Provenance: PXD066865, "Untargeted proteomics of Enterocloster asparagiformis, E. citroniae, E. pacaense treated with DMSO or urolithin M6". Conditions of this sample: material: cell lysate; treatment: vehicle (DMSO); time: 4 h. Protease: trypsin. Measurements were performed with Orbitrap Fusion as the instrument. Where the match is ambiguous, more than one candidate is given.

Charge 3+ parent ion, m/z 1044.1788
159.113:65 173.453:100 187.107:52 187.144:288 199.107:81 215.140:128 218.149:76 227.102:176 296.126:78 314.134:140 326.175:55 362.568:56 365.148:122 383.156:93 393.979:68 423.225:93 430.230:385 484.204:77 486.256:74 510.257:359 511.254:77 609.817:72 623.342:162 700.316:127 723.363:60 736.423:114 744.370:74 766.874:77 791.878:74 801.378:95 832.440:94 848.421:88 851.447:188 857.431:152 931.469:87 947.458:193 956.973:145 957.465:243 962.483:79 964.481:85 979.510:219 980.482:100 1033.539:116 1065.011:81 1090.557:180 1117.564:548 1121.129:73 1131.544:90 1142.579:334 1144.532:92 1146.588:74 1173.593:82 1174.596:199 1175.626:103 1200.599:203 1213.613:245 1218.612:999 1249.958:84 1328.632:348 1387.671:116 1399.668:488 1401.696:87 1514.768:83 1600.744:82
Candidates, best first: {"SVQVDRFDGLTPESSLADAYQDILSFEK": "99%"}
Mods: none
Elemental formula: C138H212N34O49
Theoretical neutral mass: 3129.5142 Da
Error: +0.1 ppm
Taxon: [Clostridium] asparagiforme
Precursor neutral mass: 3129.515 Da
Peak labels:
159.113 65 a2+
173.453 100 ?
187.107 52 b2+
187.144 288 internal LT-CO
199.107 81 internal TP
215.140 128 internal LT
218.149 76 ?
227.102 176 internal PE
296.126 78 internal PES-H2O
314.134 140 internal PES
326.175 55 ?
362.568 56 ?
365.148 122 ?
383.156 93 ?
393.979 68 ?
423.225 93 y3+
430.230 385 ?
484.204 77 ?
486.256 74 ?
510.257 359 y4+
511.254 77 b5-H2O+
609.817 72 b11++
623.342 162 y5+
700.316 127 ?
723.363 60 ?
736.423 114 y6+
744.370 74 ?
766.874 77 ?
791.878 74 y14-NH3++
801.378 95 b15-NH3++
832.440 94 b7+
848.421 88 ?
851.447 188 y7+
857.431 152 b16-H2O++
931.469 87 ?
947.458 193 b8+
956.973 145 y17++
957.465 243 ?
962.483 79 y8-NH3+
964.481 85 ?
979.510 219 y8+
980.482 100 ?
1033.539 116 ?
1065.011 81 ?
1090.557 180 ?
1117.564 548 b10+
1121.129 73 ?
1131.544 90 b21-H2O++
1142.579 334 y9+
1144.532 92 ?
1146.588 74 ?
1173.593 82 ?
1174.596 199 ?
1175.626 103 ?
1200.599 203 b11-H2O+
1213.613 245 y10+
1218.612 999 b11+
1249.958 84 ?
1328.632 348 y11+
1387.671 116 ?
1399.668 488 y12+
1401.696 87 ?
1514.768 83 ?
1600.744 82 b15-H2O+